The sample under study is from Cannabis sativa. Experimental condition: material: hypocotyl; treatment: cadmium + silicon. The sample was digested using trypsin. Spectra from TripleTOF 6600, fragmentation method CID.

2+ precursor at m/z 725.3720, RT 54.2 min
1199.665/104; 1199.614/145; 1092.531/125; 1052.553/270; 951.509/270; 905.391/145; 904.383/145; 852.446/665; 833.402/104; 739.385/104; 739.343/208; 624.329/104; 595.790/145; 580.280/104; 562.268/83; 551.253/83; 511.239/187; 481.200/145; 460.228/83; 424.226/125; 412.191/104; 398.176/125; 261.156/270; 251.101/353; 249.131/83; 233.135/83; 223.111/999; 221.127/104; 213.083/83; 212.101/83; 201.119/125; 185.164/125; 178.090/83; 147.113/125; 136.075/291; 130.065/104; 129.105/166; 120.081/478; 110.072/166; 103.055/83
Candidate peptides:
- SYFTVLDLSYNK, probability 99%
Mods: none
Calculated mass: 1448.7187 Da
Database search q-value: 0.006
Assignments:
immonium F: 120.08
immonium Y: 136.08
y1+: 147.11
a2+: 223.11
b2+: 251.10
y2+: 261.16
b3+: 398.18
y3+: 424.23
b4-H2O+: 481.20
b5-H2O+: 580.28
y5+: 624.33
y7+: 852.45
y8+: 951.51
y9+: 1052.55
y10+: 1199.61